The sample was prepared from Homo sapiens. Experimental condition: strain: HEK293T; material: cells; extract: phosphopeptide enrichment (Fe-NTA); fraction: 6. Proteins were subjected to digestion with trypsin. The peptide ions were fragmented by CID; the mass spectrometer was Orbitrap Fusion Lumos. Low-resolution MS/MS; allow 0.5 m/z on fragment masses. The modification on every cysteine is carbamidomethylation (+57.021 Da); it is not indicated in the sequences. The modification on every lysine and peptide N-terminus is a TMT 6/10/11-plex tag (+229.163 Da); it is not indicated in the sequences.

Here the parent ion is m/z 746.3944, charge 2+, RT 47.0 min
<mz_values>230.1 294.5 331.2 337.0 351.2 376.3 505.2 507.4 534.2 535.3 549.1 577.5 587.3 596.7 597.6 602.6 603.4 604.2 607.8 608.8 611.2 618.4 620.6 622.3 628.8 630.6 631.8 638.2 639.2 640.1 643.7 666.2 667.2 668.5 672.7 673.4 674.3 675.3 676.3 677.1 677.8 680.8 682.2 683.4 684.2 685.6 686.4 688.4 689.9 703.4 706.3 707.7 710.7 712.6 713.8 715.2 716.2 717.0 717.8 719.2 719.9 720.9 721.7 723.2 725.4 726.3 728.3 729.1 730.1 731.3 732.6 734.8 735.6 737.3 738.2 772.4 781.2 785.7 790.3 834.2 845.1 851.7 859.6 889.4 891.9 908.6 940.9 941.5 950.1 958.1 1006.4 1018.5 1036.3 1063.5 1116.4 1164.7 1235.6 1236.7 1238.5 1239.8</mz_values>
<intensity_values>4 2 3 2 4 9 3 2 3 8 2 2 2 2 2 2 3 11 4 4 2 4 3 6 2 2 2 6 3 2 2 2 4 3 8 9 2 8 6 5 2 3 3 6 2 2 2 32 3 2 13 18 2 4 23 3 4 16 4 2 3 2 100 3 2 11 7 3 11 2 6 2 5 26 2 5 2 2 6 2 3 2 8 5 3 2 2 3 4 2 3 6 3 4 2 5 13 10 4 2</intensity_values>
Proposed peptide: TGFSVS[Phospho]VEK
Conf.: 0.98
Mods: phosphorylation on S6; Formula: C58[13C]8H109N12[15N]2O22P; Error: -3.0 ppm; Intensity explained: 37%; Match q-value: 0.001; From protein: Pericentriolar material 1 protein (PCM1, Q15154); Taxon: Homo sapiens; Residues whose order the peaks leave open: G2-F3, S6-V7
Marked peaks: y(1) 376.3, y(2) 505.2, b(1) 331.2, b(3) 535.3, b(4) 622.3, b(5) 721.7, b(8) 1116.4, y(4)-H3PO4 673.4, y(5)-H3PO4 772.4, y(6)-H3PO4 859.6, y(7)-H3PO4 1006.4, y(8)-H3PO4 1063.5, b(6)-H3PO4 790.3, b(7)-H3PO4 889.4, b(8)-H3PO4 1018.5, a(3) 507.4, y(3) or b(4)-H2O 604.2, precursor-H2O++ 737.3, y(4)-H3PO4 isotope 674.3